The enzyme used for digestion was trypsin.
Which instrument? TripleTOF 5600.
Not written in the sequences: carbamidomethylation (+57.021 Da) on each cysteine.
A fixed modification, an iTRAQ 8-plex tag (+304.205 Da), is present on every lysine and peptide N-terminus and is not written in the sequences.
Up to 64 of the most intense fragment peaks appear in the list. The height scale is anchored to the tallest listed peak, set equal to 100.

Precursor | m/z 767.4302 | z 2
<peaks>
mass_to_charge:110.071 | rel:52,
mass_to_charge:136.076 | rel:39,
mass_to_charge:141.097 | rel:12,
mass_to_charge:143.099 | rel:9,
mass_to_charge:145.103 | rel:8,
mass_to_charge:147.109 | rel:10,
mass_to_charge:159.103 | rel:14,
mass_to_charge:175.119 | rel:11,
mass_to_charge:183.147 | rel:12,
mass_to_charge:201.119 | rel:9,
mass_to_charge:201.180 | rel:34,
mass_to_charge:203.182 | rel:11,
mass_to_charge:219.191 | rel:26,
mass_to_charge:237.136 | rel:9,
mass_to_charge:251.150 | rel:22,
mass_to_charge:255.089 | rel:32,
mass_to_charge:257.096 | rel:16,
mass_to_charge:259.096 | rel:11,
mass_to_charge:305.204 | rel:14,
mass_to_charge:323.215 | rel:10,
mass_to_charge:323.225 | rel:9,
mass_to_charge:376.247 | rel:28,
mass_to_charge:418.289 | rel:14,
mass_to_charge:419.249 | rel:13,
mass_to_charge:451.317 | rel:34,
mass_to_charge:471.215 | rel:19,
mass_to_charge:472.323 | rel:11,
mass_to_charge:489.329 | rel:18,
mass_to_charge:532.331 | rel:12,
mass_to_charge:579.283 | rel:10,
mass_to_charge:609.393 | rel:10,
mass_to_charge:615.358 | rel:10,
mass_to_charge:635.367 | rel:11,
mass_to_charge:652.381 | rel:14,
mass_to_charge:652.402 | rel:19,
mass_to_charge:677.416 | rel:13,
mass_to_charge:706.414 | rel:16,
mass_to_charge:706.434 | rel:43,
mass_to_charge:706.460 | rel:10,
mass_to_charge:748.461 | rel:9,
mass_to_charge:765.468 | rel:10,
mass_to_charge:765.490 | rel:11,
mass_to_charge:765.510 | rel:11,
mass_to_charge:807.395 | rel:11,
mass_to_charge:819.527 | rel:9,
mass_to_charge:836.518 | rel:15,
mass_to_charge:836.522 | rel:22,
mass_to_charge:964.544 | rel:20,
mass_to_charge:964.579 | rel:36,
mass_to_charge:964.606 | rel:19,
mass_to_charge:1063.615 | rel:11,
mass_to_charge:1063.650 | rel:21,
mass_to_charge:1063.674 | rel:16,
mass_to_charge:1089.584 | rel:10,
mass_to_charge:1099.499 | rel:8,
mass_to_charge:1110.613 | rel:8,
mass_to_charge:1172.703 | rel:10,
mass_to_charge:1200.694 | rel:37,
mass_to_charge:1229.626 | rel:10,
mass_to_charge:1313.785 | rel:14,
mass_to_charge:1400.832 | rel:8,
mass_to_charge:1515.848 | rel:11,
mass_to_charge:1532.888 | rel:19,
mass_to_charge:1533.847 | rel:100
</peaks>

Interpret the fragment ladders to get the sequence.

Taking the precursor at m/z 767.4302 with its charge of 2+, we get a neutral mass of 1532.846 Da.

Start at 1.007 (a proton) and follow the b series from the N-terminus:
b1 376.247: +375.240 = A with the terminal +304.21
b2 489.329: +113.082 = L/I
b3 652.402: +163.073 = Y
b4 765.490: +113.088 = L/I
b5 836.518: +71.028 = A
b6 964.579: +128.061 = Q
b7 1063.650: +99.071 = V
b8 1200.694: +137.044 = H
b9 1313.785: +113.091 = L/I
b10 1400.832: +87.047 = S
Going from the last b ion to the whole peptide (MH+ minus water): 115.01 = D

The spectrum is assigned to ALYLAQVHLSD, calculated mass 1532.851 Da. The ladders do not distinguish L from I.

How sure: 99%
Fragment assignments:
| m/z | ion |
|---|---|
| 110.071 | Imm-H |
| 136.076 | Imm-Y |
| 1200.694 | b8 |
| 964.579 | b6 |
| 376.247 | b1 |
| 1063.650 | b7 |
| 471.215 | y4 |
| 652.402 | b3 |
| 489.329 | b2 |
| 836.518 | b5 |
| 1313.785 | b9 |
| 765.490 | b4 |
| 1172.703 | a8 |
| 1400.832 | b10 |